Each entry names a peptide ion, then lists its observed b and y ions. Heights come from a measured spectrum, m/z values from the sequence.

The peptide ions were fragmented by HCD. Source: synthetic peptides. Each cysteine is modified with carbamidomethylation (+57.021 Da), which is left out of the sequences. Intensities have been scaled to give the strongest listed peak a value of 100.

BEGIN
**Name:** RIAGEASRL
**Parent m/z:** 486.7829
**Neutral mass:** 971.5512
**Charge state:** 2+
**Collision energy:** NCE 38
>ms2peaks
132.102  16 y1
264.150  3 b5^2
270.192  5 b2
288.203  3 y2
341.230  5 b3
343.185  2 b7^2
375.235  3 y3
398.251  13 b4
421.236  33 b8^2
446.272  21 y4
527.294  68 b5
575.315  4 y5
598.331  43 b6
632.336  19 y6
685.363  40 b7
703.373  100 y7
816.457  37 y8
END

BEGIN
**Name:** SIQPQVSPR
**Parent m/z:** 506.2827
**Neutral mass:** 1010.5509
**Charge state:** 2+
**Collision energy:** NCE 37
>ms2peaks
175.119  4 y1
201.123  14 b2
272.172  8 y2
329.182  3 b3
342.195  6 y6^2
359.204  17 y3
458.272  12 y4
586.331  14 y5
653.362  2 b6
683.383  100 y6
811.442  14 y7
END

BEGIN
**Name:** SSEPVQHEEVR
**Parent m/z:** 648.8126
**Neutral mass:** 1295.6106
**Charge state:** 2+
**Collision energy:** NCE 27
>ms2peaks
175.071  4 b2
175.119  4 y1
274.187  13 y2
304.114  3 b3
399.199  2 y6^2
401.167  2 b4
403.230  3 y3
448.733  1 y7^2
497.259  100 y8^2
500.235  2 b5
532.273  6 y4
561.781  8 y9^2
605.297  6 y10^2
628.294  2 b6
669.331  18 y5
765.353  3 b7
797.390  14 y6
894.395  2 b8
896.458  5 y7
993.511  29 y8
1023.438  6 b9
1122.506  3 b10
END

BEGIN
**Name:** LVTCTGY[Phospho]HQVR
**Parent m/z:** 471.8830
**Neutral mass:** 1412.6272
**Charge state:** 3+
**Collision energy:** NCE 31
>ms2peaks
175.119  28 y1
213.160  26 b2
270.156  2 y4^2
274.187  16 y2
391.671  2 y5^2
402.246  18 y3
420.182  13 y6^2
470.705  58 y7^2
539.305  21 y4
550.721  62 y8^2
601.245  100 y9^2
650.779  16 y10^2
782.335  9 y5
839.356  59 y6
940.404  83 y7
1100.434  7 y8
END

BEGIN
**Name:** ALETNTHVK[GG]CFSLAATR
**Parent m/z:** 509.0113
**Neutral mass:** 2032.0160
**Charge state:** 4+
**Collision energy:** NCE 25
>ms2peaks
175.119  6 y1
185.128  45 b2
209.624  6 y4^2
266.166  2 y5^2
276.167  8 y2
309.682  2 y6^2
314.171  4 b3
347.204  38 y3
418.241  100 y4
463.232  9 y8^2
502.261  3 y12^3
531.325  53 y5
540.275  5 y13^3
573.958  12 y14^3
584.301  11 y9^2
616.972  59 y15^3
618.357  49 y6
633.835  6 y10^2
654.667  8 y16^3
708.340  6 b11^2
751.856  8 b12^2
752.888  8 y12^2
765.425  13 y7
809.910  16 y13^2
860.433  13 y14^2
925.456  12 y8
END

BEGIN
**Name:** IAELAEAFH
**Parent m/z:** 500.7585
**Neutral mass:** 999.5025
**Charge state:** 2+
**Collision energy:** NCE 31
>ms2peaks
156.077  52 y1
185.128  100 b2
287.635  4 y5^2
303.145  33 y2
314.171  60 b3
374.182  31 y3
427.255  6 b4
444.217  3 y8^2
503.225  31 y4
574.262  72 y5
687.346  52 y6
816.389  79 y7
887.426  68 y8
END

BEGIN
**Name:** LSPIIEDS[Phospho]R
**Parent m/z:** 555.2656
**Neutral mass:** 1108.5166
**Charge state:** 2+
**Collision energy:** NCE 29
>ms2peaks
175.119  8 y1
201.123  20 b2
298.176  7 b3
342.117  7 y2
411.260  7 b4
455.208  100 y7^2
498.724  11 y8^2
586.187  12 y4
699.271  70 y5
768.414  7 b7
812.355  15 y6
909.408  46 y7
996.440  9 y8
END

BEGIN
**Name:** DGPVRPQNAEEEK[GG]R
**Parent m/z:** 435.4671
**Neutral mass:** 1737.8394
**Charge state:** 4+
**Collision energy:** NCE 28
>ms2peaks
173.056  44 b2
175.119  20 y1
209.132  6 y2^2
270.108  7 b3
338.175  7 y4^2
402.696  9 y5^2
405.530  6 y9^3
417.257  28 y2
438.215  19 y6^2
457.564  24 y10^3
468.238  9 b9^2
490.587  27 y11^3
495.236  8 y7^2
522.938  100 y12^3
525.278  8 b5
541.945  9 y13^3
546.299  45 y3
607.792  27 y9^2
675.342  83 y4
685.842  16 y10^2
735.376  23 y11^2
804.385  42 y5
875.422  10 y6
989.465  6 y7
END

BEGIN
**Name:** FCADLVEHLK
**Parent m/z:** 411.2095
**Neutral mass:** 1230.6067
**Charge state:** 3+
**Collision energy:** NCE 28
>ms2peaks
147.113  16 y1
199.132  6 y3^2
260.197  23 y2
263.653  3 y4^2
308.106  40 b2
313.187  11 y5^2
369.729  21 y6^2
379.143  7 b3
397.256  38 y3
427.243  14 y7^2
462.761  36 y8^2
486.716  1 b8^2
494.170  42 b4
526.298  100 y4
542.776  41 y9^2
607.254  20 b5
625.367  72 y5
738.451  32 y6
853.478  41 y7
924.515  8 y8
END

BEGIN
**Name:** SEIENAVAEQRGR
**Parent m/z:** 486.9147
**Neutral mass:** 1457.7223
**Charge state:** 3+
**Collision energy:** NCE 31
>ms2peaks
175.119  3 y1
217.082  36 b2
258.654  3 y4^2
330.166  3 b3
358.694  5 y6^2
408.228  7 y7^2
443.746  10 y8^2
500.768  42 y9^2
516.300  2 y4
565.289  81 y10^2
621.831  100 y11^2
686.352  4 y12^2
716.380  1 y6
END

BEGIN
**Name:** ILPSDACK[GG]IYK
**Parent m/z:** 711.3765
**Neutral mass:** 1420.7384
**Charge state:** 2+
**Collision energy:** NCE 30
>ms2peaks
147.113  4 y1
227.175  7 b2
310.176  5 y2
423.260  2 y3
549.766  2 y8^2
598.292  100 y9^2
654.834  5 y10^2
665.398  2 y4
825.429  4 y5
896.466  6 y6
1011.493  9 y7
1098.525  14 y8
1195.578  28 y9
END

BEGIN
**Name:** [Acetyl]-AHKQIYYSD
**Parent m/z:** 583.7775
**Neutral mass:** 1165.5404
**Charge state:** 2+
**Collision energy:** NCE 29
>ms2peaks
134.045  18 y1
221.077  100 y2
310.679  1 b5^2
379.209  16 b3
384.140  26 y3
392.211  18 b6^2
473.743  17 b7^2
507.267  34 b4
517.259  13 b8^2
527.254  12 y8^2
547.203  4 y4
620.352  43 b5
660.288  1 y5
783.415  54 b6
916.441  9 y7
946.478  25 b7
1033.510  2 b8
END

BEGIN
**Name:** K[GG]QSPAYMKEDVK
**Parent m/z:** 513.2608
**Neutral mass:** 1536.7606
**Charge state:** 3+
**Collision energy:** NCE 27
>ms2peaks
147.113  22 y1
246.181  100 y2
278.148  3 b4^2
371.204  12 b2
375.197  4 y6^2
456.728  5 y7^2
458.236  12 b3
490.251  8 y4
540.773  8 y9^2
584.289  36 y10^2
589.287  3 b9^2
626.326  15 b5
646.801  97 b10^2
648.319  5 y11^2
696.335  7 b11^2
749.386  11 y6
789.389  14 b6
920.429  8 b7
END

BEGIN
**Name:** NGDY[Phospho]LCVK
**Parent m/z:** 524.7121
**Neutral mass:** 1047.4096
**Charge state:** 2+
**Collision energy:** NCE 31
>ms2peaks
147.113  78 y1
172.072  27 b2
246.181  39 y2
287.099  9 b3
406.212  100 y3
439.180  11 y6^2
467.691  41 y7^2
519.296  61 y4
530.128  6 b4
643.212  4 b5
762.326  98 y5
877.353  43 y6
934.374  44 y7
END